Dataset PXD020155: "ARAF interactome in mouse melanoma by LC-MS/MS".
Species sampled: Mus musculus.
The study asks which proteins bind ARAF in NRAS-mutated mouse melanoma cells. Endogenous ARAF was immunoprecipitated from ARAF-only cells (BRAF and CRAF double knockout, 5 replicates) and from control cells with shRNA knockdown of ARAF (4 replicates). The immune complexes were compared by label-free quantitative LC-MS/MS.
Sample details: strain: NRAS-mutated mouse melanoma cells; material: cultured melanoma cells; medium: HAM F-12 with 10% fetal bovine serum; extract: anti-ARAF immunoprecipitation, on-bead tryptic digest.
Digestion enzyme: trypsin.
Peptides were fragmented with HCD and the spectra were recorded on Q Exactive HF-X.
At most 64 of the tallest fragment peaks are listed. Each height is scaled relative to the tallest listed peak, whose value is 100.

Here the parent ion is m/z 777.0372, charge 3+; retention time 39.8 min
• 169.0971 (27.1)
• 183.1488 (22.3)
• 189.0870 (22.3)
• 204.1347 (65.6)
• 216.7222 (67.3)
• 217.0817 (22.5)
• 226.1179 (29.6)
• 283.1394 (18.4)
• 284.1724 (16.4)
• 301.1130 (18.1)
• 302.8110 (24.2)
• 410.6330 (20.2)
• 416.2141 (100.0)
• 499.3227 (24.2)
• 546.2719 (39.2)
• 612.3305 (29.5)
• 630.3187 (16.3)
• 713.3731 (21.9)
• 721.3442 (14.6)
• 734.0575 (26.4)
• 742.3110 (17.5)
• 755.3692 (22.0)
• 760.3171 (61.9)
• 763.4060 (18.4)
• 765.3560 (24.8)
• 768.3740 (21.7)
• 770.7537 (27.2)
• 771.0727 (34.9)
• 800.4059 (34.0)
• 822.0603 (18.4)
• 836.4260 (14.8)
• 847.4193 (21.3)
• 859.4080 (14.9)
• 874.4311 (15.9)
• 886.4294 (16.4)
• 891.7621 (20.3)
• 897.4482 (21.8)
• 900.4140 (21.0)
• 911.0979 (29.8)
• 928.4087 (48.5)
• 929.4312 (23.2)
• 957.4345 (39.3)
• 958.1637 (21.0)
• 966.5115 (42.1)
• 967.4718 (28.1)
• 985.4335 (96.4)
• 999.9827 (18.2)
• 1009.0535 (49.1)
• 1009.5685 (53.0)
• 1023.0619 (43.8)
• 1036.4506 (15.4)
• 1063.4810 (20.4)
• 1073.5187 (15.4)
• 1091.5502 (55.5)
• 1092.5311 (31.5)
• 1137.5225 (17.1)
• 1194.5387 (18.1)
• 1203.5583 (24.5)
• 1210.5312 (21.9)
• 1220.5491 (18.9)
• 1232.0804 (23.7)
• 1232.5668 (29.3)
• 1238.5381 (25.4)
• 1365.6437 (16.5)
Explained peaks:
  204.1347 y2 +GK
  416.2141 y4 +PD
  612.3305 y6 +PV
  713.3731 y7 +T
  800.4059 y8 +S
  1091.5502 y11 +PGH
  546.2719 y11++
  897.4482 y18++
  217.0817 b2 +SE
  1036.4506 b10
  1137.5225 b11 +T
  1238.5381 b12 +T
  765.3560 b15++ +PGH
  957.4345 b19++
  1063.4810 b21++ +PD
  1073.5187 y11-H2O
  1220.5491 b12-H2O
  189.0870 a2
Possible identities:
1. SEDGFGTKDVTTPGHSTPVPDGK [probable]
Molecular formula: C99H153N27O38 | Theoretical neutral mass: 2328.0870 Da | Precursor error: +1.2 ppm | Intensity explained: 31% | Backbone bonds with an ion: 10 of 22 | Protein's organism: Mus musculus | Measured neutral mass: 2328.090 Da | Order not fixed by the main ion series: S1-E2, D3-F5, G6-V10, P13-H15, P18-V19, P20-D21, G22-K23